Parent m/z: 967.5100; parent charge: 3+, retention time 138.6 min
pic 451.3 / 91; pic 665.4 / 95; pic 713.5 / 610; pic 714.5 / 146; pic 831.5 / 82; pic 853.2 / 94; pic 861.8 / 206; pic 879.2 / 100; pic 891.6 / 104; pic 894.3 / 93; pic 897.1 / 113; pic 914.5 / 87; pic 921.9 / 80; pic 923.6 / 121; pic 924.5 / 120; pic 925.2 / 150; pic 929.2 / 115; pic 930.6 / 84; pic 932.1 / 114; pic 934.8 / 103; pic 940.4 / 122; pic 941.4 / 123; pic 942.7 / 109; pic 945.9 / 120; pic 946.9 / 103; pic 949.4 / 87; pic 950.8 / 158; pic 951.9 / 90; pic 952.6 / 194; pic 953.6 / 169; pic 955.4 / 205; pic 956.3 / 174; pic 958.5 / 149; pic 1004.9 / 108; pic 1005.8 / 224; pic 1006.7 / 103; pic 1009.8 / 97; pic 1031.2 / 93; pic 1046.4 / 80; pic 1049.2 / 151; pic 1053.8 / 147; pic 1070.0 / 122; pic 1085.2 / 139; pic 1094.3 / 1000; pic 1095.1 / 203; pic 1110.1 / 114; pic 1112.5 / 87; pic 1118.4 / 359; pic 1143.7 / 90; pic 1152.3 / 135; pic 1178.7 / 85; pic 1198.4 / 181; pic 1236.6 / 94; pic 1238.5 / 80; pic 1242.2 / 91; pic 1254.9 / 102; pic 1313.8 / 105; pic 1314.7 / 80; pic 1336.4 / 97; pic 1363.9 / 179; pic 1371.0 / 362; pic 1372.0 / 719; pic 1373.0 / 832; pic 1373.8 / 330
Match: (tmtpro)-SLC(cam)PETWPTWAGRPQ(deam)DGVAVLVR
Match probability: 0.30
Close rivals: (tmtpro)-SLC(cam)PETWPTWAGRPQDGVAVLVR isolated at M+1 (0.15)
Observed mass: 2899.508 Da
Fragment ions under the best match: b3 665.4, y7 713.5, y7 13C 714.5, b5 891.6, y17++ 955.4, y18++ 1005.8, y19++ 1070.0, b16++ 1094.3, y20++ 1118.4, b7 1178.7, b22++ 1363.9

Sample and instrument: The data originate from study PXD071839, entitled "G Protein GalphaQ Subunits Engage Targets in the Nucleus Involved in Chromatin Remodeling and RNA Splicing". The biological material was derived from Homo sapiens. Proximity labeling screen to identify signaling partners of the G protein alpha subunit Galphaq in HEK293A cells using TurboID fused to wild-type or constitutively active (Q209L) Galphaq, with a plasma membrane-targeted TurboID-CaaX as a non-specific control, each in triplicate. Biotinylated proteins were captured by streptavidin and quantified by TMT10plex multiplexed LC-MS/MS. Experimental condition: strain: HEK293A; material: cells; extract: streptavidin pulldown of biotinylated proteins; multiplexed conditions: Galphaq(Q209L)-TurboID, Galphaq(wild type)-TurboID, TurboID-CaaX control. Protein digestion was performed with trypsin. Instrument and fragmentation method: Orbitrap Fusion, CID. Fragment masses are of low resolution, good to about 0.5 m/z.